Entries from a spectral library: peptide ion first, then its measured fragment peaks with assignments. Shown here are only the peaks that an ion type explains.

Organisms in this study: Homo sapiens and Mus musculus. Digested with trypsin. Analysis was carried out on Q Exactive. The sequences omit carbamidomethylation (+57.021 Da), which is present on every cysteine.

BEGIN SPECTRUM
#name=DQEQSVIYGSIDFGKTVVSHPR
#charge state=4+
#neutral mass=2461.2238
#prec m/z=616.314
Product m/z, height, annotation
175.119, 14, y1
187.108, 11, internal SV
201.123, 10, internal SI
216.098, 9, a2
221.091, 9, internal YG
227.066, 12, b2-NH3
240.097, 11, internal QE-H2O
244.092, 43, b2
258.107, 13, internal QE
272.173, 50, y2
373.133, 10, b3
409.232, 10, y3
496.259, 22, y4
501.193, 9, b4
564.320, 23, y10++
570.209, 9, b5-H2O
588.227, 14, b5
595.333, 24, y5
613.322, 9, y11-NH3++
621.832, 19, y11++
669.285, 14, b6-H2O
678.369, 15, y12++
694.391, 11, y6
721.891, 23, y13++
741.393, 11, y14-H2O++
750.398, 89, y14++
795.448, 34, y7
822.932, 11, y15-H2O++
823.421, 11, y15-NH3++
831.932, 100, y15++
888.472, 33, y16++
980.560, 20, y9
END SPECTRUM
Estimated confidence: 99%